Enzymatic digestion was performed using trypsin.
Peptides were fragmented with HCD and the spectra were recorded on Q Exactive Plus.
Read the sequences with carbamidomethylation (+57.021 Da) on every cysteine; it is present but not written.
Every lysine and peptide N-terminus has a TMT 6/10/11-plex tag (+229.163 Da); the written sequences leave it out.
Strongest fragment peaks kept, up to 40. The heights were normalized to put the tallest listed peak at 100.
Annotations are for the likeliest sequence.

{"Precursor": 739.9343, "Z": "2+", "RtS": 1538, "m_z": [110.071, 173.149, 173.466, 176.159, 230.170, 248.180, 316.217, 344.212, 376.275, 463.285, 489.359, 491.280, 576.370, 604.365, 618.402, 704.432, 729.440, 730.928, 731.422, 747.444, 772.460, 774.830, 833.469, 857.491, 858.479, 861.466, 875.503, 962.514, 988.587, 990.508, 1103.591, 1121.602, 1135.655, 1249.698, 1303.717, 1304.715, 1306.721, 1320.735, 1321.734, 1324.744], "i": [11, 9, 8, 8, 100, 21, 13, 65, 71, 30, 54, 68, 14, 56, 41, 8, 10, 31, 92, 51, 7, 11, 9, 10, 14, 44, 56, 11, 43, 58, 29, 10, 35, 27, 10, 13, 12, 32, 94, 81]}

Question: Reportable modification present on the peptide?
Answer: No, there is none to report.

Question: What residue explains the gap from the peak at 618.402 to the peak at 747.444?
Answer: The residue mass of glutamate (E) is 129.043, which matches the gap of 129.042.

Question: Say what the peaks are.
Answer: 376.275 = y1 | 489.359 = y2 | 618.402 = y3 | 747.444 = y4 | 875.503 = y5 | 988.587 = y6 | 1135.655 = y7 | 344.212 = b1 | 491.280 = b2 | 604.365 = b3 | 861.466 = b5 | 990.508 = b6 | 1103.591 = b7 | 729.440 = y4-H2O | 857.491 = y5-H2O | 858.479 = y5-NH3 | 316.217 = a1 | 463.285 = a2 | 576.370 = a3 | 833.469 = a5 | 962.514 = a6 | 730.928 = precursor-H2O^2 | 731.422 = precursor-NH3^2 | 230.170 = tag ion

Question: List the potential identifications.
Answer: NFLQEELK
Reliability: very high, 99%

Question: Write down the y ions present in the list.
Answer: y1, y2, y3, y4, y5, y6 and y7.